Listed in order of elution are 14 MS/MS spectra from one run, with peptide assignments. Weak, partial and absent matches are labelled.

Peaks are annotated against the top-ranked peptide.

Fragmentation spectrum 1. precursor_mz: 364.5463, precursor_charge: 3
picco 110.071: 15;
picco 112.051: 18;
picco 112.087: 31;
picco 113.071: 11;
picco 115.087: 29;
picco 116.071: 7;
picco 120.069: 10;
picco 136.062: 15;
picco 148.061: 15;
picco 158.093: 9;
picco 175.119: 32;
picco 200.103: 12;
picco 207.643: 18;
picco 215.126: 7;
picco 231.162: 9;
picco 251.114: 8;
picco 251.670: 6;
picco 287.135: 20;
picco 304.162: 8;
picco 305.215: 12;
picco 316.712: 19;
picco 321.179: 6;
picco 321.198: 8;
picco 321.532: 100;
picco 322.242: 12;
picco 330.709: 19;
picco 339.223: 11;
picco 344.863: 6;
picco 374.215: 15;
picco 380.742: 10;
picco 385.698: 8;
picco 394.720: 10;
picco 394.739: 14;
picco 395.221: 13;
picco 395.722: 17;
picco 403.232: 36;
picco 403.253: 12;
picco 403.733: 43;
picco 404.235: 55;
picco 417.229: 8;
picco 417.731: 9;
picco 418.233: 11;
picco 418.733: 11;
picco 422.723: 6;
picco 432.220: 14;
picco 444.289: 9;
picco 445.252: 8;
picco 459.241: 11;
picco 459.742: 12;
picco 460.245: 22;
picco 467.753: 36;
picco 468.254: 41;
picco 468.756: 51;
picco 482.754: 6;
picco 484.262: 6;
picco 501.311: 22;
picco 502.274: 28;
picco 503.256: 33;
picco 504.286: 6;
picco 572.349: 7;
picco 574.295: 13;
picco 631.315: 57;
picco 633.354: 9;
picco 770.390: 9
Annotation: 148.061 = y(1), 304.162 = y(2), 432.220 = y(3), 503.256 = y(4), 574.295 = y(5), 631.315 = y(6), 231.162 = b(1)²⁺, 330.709 = b(4)²⁺, 394.739 = b(5)²⁺, 287.135 = y(2)-NH3, 501.311 = b(2)-NH3, 572.349 = b(3)-NH3, 200.103 = internal GAA, 112.087 = immonium R-NH3, 305.215 = cleaved tag
Hits:
* [+304.2071]-RGAAQRE [probable]
Calculated mass: 1090.6168 Da; Precursor error: +0.3 ppm

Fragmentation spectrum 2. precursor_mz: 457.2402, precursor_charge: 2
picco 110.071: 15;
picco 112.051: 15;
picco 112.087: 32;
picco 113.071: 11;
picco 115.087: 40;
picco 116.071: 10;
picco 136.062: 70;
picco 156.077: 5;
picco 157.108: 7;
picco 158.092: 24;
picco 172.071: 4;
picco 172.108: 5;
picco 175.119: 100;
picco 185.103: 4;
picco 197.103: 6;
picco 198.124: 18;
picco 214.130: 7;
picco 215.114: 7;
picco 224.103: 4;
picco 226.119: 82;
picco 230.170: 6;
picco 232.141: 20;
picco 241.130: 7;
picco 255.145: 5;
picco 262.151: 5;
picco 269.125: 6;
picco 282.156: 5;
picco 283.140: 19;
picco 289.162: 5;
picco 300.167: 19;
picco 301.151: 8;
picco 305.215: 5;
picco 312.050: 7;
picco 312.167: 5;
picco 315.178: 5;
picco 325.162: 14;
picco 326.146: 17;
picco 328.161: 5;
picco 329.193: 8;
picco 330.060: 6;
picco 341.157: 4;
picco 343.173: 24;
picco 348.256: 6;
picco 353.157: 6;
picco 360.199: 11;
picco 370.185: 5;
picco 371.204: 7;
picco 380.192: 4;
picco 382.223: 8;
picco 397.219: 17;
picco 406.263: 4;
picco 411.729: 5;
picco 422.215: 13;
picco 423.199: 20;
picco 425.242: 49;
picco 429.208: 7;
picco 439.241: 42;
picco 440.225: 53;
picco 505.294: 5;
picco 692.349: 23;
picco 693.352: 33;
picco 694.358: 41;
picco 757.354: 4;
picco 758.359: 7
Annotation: no ion series assigned
Hits: unassigned

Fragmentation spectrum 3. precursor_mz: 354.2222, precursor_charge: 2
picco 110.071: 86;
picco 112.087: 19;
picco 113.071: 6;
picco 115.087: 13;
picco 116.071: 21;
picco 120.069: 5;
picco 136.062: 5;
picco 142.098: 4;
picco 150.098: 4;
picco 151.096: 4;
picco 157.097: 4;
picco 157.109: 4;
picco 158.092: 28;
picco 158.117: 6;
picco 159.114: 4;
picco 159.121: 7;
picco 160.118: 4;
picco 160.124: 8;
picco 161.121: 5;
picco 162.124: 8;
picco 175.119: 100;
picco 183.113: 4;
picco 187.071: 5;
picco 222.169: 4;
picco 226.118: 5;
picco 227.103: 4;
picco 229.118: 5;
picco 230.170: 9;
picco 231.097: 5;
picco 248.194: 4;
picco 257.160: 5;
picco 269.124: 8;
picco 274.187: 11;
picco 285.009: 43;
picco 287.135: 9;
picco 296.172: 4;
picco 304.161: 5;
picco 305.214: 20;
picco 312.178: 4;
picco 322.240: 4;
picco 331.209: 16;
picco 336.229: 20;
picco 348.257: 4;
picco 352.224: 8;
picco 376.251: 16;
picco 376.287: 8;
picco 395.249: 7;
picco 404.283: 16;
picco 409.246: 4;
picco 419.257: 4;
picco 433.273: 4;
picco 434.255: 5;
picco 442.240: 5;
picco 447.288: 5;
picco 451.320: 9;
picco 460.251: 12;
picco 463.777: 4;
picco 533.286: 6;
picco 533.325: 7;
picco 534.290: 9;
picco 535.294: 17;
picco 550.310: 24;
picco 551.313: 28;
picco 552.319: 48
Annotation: no ion series assigned
Hits: unidentified

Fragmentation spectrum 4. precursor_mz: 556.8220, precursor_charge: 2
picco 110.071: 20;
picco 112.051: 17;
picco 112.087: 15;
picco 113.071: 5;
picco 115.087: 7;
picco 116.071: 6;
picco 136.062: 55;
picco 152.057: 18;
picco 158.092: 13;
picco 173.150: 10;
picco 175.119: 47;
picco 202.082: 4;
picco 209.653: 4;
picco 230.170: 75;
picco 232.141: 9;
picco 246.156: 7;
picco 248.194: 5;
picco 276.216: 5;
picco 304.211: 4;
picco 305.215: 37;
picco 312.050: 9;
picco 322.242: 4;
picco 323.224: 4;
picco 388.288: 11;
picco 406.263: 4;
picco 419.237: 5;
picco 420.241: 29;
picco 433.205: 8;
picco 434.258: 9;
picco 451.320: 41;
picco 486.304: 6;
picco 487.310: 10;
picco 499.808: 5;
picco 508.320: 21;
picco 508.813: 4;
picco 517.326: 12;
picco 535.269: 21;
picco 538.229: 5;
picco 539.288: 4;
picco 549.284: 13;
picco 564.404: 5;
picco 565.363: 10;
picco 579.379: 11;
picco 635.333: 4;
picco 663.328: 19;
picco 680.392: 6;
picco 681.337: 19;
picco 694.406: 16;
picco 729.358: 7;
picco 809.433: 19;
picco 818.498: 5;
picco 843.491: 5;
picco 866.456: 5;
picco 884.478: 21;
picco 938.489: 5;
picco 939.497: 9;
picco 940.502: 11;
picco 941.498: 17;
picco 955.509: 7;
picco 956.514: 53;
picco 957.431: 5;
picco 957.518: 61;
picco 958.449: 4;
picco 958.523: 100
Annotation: no ion series assigned
Hits: unassigned

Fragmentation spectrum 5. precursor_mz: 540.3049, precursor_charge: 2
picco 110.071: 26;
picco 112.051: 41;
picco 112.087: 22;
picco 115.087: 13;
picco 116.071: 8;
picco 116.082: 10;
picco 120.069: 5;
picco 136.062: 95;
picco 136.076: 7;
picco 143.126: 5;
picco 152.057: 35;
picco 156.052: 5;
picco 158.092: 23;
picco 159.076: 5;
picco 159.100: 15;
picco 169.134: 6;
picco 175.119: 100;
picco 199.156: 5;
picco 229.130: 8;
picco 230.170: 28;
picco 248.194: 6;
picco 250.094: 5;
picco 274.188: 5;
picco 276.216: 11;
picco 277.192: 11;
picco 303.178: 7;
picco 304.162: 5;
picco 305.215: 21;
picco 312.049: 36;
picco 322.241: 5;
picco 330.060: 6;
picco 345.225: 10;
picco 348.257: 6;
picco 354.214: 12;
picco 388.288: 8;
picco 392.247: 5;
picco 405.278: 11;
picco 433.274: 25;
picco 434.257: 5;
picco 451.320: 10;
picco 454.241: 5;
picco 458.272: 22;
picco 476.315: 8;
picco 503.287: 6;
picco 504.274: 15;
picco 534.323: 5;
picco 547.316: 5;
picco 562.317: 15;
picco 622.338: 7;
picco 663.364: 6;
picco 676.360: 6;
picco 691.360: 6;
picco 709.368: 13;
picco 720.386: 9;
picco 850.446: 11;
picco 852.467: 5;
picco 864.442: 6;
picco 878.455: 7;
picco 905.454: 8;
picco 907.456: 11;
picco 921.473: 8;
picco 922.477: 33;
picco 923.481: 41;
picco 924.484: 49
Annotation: 175.119 = y(1), 274.188 = y(2), 458.272 = y(4), 622.338 = b(3), 709.368 = b(4), 158.092 = y(1)-NH3, 354.214 = y(3)-NH3, 691.360 = b(4)-H2O, 112.087 = immonium R-NH3, 305.215 = cleaved tag
Hits:
* [+304.2071]-TSESPVR [uncertain]

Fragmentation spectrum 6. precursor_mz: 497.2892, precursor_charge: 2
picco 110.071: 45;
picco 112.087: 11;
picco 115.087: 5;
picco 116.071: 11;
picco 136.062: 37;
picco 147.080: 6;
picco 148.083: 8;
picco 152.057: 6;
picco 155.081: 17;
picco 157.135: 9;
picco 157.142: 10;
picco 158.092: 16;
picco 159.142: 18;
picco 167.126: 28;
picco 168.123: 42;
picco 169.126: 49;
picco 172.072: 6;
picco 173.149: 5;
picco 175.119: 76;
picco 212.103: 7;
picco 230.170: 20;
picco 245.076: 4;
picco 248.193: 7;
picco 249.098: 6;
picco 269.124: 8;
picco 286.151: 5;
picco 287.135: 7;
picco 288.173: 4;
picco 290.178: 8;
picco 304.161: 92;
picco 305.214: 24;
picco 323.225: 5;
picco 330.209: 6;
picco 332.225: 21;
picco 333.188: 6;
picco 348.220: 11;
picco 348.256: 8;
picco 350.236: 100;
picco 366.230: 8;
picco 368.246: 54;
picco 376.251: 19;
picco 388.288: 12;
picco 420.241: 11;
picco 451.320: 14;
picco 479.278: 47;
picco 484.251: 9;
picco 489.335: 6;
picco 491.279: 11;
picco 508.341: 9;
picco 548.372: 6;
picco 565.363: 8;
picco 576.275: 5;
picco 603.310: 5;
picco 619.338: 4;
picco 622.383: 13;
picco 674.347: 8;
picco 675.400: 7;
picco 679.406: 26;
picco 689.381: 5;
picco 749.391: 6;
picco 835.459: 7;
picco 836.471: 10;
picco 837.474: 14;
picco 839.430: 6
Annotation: no ion series assigned
Hits: unknown

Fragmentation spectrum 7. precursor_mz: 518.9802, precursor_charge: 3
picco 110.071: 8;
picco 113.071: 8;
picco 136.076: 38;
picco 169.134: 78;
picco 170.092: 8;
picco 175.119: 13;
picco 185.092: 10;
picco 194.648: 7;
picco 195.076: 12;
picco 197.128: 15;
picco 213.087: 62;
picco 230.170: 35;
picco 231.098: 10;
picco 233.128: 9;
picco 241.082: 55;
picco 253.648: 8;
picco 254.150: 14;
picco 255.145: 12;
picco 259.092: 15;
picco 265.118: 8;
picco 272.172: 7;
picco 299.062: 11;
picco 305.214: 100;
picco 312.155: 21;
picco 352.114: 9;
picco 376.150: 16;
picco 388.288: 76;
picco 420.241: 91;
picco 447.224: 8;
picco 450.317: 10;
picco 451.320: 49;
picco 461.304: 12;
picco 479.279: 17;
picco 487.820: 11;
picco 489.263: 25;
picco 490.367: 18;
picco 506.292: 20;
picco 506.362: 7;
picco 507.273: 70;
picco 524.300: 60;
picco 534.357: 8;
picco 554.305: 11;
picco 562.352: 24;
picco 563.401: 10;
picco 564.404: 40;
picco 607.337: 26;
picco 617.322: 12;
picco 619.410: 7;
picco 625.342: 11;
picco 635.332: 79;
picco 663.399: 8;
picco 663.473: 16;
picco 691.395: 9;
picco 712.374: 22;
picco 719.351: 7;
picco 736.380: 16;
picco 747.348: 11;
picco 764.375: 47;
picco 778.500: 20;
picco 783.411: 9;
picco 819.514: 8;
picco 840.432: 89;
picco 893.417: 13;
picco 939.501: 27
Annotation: no ion series assigned
Hits: unknown

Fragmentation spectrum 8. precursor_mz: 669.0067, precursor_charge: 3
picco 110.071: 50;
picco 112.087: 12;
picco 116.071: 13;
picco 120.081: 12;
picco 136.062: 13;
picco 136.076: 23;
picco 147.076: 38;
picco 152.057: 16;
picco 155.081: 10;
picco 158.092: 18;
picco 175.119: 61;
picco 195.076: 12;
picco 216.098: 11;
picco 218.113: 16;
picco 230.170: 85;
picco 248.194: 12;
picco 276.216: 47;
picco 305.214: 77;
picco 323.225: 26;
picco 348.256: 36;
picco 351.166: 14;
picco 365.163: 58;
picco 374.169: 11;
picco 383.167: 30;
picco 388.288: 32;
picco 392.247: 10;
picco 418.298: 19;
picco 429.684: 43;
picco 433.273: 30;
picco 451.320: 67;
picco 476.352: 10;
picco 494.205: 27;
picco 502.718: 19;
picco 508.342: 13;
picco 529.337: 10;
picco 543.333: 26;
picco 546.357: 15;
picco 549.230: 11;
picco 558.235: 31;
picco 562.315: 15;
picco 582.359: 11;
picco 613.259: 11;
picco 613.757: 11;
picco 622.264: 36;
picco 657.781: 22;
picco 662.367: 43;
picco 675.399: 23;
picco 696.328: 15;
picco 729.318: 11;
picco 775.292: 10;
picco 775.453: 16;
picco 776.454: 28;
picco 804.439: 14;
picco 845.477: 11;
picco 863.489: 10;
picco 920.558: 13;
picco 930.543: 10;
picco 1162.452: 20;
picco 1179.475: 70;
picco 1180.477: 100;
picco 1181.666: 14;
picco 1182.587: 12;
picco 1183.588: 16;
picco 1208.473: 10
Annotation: no ion series assigned
Hits: no reliable match

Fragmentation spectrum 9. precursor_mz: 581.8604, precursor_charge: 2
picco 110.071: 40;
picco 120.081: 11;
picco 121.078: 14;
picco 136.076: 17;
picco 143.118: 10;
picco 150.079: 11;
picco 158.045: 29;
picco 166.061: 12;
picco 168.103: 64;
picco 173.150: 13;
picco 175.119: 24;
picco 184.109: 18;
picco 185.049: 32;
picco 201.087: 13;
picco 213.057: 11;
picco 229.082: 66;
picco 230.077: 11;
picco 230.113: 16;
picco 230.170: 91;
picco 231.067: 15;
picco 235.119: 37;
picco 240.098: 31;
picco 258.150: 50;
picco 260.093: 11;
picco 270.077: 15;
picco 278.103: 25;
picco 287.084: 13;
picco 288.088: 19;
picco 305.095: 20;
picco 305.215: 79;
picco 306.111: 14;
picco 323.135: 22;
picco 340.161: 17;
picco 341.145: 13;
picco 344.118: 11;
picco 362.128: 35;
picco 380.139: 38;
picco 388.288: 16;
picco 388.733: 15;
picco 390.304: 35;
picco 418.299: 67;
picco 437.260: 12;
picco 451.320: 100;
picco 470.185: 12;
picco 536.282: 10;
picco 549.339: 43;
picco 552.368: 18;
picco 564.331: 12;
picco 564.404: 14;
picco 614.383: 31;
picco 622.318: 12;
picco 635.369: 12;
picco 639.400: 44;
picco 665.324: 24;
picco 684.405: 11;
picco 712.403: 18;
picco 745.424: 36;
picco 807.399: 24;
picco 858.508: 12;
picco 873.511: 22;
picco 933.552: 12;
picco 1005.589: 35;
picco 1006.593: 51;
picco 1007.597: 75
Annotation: no ion series assigned
Hits: none found

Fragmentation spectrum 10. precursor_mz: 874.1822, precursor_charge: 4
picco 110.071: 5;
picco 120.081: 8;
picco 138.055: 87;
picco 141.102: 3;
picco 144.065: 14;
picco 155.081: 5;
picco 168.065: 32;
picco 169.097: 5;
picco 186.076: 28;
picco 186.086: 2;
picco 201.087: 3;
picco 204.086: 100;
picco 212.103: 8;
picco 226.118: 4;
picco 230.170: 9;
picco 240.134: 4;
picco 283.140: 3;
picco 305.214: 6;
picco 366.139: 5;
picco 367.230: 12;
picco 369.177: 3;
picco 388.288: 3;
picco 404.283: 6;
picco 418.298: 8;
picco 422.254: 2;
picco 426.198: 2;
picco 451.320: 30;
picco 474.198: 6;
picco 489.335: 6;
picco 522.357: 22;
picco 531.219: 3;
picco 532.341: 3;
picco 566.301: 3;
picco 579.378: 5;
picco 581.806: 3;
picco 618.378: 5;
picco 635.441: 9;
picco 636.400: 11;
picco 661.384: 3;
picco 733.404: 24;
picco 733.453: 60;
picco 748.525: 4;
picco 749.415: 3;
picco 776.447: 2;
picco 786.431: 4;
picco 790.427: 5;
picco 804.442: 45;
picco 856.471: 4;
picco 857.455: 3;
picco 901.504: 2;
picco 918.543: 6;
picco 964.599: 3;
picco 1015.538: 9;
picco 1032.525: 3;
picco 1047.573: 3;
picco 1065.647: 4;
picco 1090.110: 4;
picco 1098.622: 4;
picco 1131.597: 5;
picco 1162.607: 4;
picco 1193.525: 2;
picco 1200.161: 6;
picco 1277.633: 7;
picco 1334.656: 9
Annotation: no ion series assigned
Hits: unidentified
Part of the spectrum fits: [+304.2071]-LAEDAPNFDGPAAEGQPGQK[+304.2071]/3 at m/z 874.12, with 451.320 = y(1), 489.335 = b(2), 579.378 = y(2), 618.378 = b(3), 636.400 = y(3), 733.404 = b(4), 733.453 = y(4), 804.442 = b(5), 1015.538 = b(7), 1047.573 = y(7), 1162.607 = b(8), 1277.633 = b(9), 1334.656 = b(10)

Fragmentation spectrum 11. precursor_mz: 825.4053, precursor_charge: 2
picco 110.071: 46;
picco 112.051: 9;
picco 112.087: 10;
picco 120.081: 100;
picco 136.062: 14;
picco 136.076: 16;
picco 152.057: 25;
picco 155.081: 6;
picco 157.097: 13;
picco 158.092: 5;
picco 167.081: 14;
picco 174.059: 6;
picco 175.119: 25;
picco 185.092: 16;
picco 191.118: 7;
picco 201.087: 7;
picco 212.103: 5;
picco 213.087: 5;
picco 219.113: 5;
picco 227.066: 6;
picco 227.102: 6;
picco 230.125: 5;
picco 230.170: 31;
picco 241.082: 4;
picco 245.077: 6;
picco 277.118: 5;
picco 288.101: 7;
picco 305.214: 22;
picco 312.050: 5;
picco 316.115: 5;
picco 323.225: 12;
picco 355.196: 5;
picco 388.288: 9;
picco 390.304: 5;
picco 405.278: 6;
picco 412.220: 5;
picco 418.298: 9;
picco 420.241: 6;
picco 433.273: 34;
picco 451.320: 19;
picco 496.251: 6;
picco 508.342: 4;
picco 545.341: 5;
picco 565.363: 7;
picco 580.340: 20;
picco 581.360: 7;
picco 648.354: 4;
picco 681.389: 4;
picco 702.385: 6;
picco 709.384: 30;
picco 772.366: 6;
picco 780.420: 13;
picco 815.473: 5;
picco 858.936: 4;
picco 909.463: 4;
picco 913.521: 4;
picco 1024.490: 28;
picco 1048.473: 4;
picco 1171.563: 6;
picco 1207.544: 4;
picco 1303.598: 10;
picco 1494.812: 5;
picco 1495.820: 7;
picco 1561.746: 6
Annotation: 175.119 = y(1), 702.385 = y(7), 815.473 = y(8), 174.059 = b(1), 288.101 = b(2), 158.092 = y(1)-NH3, 112.087 = immonium R-NH3, 136.076 = immonium Y
Hits:
* [+42.0106]-MNYQQQLANSAAIR [uncertain]

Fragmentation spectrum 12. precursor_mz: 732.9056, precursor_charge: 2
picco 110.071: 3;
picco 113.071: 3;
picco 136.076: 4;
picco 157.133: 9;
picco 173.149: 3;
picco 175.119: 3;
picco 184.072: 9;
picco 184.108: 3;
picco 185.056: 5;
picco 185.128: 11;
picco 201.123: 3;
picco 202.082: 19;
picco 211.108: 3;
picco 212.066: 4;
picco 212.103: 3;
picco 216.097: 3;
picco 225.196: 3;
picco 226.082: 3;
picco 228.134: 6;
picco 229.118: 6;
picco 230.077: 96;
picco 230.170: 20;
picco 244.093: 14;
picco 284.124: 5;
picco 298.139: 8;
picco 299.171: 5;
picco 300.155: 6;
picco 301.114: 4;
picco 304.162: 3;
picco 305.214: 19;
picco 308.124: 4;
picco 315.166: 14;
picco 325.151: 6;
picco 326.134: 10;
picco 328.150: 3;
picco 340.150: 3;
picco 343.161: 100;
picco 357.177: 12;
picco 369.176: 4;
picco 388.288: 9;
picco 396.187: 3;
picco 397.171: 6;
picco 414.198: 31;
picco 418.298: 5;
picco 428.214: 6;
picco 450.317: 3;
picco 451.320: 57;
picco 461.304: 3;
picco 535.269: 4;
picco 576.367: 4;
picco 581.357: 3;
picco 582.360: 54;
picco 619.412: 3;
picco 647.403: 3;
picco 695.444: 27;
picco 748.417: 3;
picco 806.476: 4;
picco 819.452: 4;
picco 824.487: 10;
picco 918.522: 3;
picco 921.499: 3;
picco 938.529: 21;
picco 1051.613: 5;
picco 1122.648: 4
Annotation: no ion series assigned
Hits: no confident match

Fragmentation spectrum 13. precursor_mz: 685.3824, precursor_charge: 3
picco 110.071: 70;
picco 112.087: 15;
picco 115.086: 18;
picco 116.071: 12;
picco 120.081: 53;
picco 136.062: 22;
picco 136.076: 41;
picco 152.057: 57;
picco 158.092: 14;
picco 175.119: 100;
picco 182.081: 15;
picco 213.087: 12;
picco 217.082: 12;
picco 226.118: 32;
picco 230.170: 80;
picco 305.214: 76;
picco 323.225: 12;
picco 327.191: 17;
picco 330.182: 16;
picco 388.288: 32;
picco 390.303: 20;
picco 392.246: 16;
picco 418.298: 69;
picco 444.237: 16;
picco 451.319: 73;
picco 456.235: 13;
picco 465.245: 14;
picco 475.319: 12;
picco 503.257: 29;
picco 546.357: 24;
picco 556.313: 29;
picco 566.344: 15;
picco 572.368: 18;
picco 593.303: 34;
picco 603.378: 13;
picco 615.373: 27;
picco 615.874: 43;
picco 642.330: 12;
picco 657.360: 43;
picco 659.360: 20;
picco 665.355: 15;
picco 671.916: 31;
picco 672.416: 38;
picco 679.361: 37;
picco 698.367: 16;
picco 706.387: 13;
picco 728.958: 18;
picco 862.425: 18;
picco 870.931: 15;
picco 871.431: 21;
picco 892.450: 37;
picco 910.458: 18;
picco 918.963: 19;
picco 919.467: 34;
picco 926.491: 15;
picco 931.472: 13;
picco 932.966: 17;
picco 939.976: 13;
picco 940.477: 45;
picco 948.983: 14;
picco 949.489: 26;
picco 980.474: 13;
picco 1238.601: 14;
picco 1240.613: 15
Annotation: no ion series assigned
Hits: no reliable match

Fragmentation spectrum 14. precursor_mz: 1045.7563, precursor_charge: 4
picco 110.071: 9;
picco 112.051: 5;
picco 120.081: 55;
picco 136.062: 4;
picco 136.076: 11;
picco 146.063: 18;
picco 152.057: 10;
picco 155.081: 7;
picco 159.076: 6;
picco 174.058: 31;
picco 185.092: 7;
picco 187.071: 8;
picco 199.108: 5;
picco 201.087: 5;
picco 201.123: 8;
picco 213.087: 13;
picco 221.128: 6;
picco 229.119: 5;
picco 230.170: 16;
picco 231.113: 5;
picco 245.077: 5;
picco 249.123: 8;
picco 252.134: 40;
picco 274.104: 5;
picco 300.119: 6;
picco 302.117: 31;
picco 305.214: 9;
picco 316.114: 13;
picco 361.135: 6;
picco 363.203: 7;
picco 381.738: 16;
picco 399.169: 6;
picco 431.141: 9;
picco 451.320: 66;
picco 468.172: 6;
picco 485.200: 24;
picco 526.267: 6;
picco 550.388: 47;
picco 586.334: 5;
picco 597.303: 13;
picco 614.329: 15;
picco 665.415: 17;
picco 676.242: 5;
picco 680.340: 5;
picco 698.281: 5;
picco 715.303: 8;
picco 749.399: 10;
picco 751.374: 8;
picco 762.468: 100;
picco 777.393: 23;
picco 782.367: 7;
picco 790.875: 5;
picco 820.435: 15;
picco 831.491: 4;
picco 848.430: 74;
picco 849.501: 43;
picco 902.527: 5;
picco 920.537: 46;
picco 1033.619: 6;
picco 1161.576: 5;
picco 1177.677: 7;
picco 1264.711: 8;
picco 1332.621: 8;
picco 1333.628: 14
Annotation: 451.320 = y(1), 550.388 = y(2), 665.415 = y(3), 762.468 = y(4), 381.738 = y(4)²⁺, 849.501 = y(5), 920.537 = y(6), 1033.619 = y(7), 1177.677 = y(9), 1264.711 = y(10), 174.058 = b(1), 302.117 = b(2), 399.169 = b(3), 831.491 = y(5)-H2O, 902.527 = y(6)-H2O, 146.063 = a(1), 155.081 = internal PG, 159.076 = internal SA, 185.092 = internal SP, 187.071 = internal AD, 199.108 = internal PT, 201.087 = internal AE, 201.123 = internal LS, 213.087 = internal PD, 221.128 = internal FT-CO, 229.119 = internal DL, 231.113 = internal FT-H2O, 245.077 = internal ED, 249.123 = internal FT, 252.134 = internal PPG, 274.104 = internal SAD, 300.119 = internal SPD, 316.114 = internal DAE, 361.135 = internal SSAD, 363.203 = internal PPPA, 431.141 = internal DAED, 485.200 = internal PTNGD, 526.267 = internal PPPAY, 597.303 = internal PPPAYA, 120.081 = immonium F, 136.076 = immonium Y, 305.214 = cleaved tag
Hits:
* [+42.0106]-MQPPGPPPAYAPTNGDFTFVSSADAEDLSGSIASPDVK[+304.2071] [probable]
Calculated mass: 4178.9955 Da; Precursor error: +0.1 ppm

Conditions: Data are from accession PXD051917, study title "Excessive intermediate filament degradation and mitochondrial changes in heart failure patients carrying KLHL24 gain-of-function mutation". organism=Homo sapiens. Protease: trypsin. Fragmentation by HCD; spectra measured on Orbitrap Exploris 480.